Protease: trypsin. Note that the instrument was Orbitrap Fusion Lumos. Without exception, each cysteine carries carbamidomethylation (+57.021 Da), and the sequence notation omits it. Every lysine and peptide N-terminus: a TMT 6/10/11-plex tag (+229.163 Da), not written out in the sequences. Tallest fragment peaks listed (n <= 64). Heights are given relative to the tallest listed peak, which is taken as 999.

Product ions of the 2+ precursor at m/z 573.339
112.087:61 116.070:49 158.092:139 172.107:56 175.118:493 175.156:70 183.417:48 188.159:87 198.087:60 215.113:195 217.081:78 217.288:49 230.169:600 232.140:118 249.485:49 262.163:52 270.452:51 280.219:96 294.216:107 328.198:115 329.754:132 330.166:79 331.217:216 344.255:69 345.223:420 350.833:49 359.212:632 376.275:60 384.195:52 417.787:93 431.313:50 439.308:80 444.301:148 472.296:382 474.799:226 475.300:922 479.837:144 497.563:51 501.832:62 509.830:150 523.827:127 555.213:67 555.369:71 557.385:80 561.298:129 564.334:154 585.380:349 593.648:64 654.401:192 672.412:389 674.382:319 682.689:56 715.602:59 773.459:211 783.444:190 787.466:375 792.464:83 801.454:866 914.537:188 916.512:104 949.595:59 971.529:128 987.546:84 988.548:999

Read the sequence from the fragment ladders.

In neutral form, the 2+ precursor at m/z 573.339 has a mass of 1144.663 Da.

y ions, from the C-terminus, starting at water plus a proton (19.018):
y1 175.118: +156.100 = R
y2 232.140: +57.022 = G
y3 345.223: +113.083 = L/I
y5 561.298: +216.075 = a gap consistent with D + T, or E + S
y6 674.382: +113.084 = L/I
y7 787.466: +113.084 = L/I
Delta (MH+ - last y): 358.20 = E with the terminal +229.16

Beginning at a proton (1.007), read the b ions from the N-terminus:
b1 359.212: +358.205 = E with the terminal +229.16
b2 472.296: +113.084 = L/I
b3 585.380: +113.084 = L/I
b4 672.412: +87.032 = S
b5 801.454: +129.042 = E
b6 914.537: +113.083 = L/I
Last b -> MH+ - H2O (whole peptide): 213.12 = a gap consistent with G + R, or N + V

The assignment is EILSELGR, and calculation gives its mass as 1144.665 Da. The mass differences alone cannot distinguish L from I.

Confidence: confident
Identified fragments:
112.087	immonium R-NH3
158.092	y1-NH3
175.118	y1
215.113	y2-NH3
217.081	SE internal
230.169	cleaved tag
232.140	y2
328.198	y3-NH3
330.166	LSE internal
331.217	a1
345.223	y3
359.212	b1
444.301	a2
472.296	b2
557.385	a3
561.298	y5
564.334	precursor-H2O 2+
585.380	b3
654.401	b4-H2O
672.412	b4
674.382	y6
773.459	a5
783.444	b5-H2O
787.466	y7
801.454	b5
914.537	b6